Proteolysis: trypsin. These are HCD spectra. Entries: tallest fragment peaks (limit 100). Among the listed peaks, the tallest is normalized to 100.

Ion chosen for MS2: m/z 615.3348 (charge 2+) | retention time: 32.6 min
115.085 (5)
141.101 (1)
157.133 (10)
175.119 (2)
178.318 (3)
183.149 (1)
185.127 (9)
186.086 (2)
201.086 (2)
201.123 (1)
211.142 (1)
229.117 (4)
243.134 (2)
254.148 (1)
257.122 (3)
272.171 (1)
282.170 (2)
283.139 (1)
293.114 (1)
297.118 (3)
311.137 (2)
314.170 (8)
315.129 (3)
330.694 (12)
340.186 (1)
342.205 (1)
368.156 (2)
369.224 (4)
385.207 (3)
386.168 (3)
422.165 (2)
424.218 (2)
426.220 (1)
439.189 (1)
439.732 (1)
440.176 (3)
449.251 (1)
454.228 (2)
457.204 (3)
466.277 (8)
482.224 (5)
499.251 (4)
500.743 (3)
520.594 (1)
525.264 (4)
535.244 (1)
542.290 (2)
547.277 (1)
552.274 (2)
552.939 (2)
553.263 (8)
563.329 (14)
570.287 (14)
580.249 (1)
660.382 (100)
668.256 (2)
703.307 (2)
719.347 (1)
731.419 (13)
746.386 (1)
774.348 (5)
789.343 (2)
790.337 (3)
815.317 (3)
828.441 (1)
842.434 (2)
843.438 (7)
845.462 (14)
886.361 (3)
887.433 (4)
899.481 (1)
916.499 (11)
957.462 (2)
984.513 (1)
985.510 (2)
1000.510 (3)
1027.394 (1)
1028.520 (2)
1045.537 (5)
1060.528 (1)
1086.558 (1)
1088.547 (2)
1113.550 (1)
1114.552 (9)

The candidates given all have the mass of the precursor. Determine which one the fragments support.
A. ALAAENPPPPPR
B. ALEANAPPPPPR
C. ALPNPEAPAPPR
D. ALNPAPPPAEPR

Answer: B
Number of matched b and y ions: 10 for A, 16 for B, 5 for C and 4 for D.

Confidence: confident
Fragment ions:
a2: 157.13
y1: 175.12
b2: 185.13
int(AN): 186.09
int(EA): 201.09
int(LE): 243.13
int(ANA): 257.12
y2: 272.17
int(NAP): 283.14
int(EAN-H2O): 297.12
b3: 314.17
int(EAN): 315.13
y6++: 330.69
y3: 369.22
b4: 385.21
int(EANA): 386.17
y4-NH3: 449.25
y4: 466.28
b5-NH3: 482.22
b5: 499.25
a6: 542.29
b6-H2O: 552.27
b6-NH3: 553.26
y5: 563.33
b6: 570.29
y6: 660.38
y7: 731.42
b8-H2O: 746.39
y8-NH3: 828.44
b9-H2O: 843.44
y8: 845.46
y9: 916.50
y10-NH3: 1028.52
y10: 1045.54
Another precursor seems to contribute: VEIIANDQGNR (2+), giving b2 229.12, b3 342.21, y6 703.31, y7 774.35, y8 887.43, y9 1000.51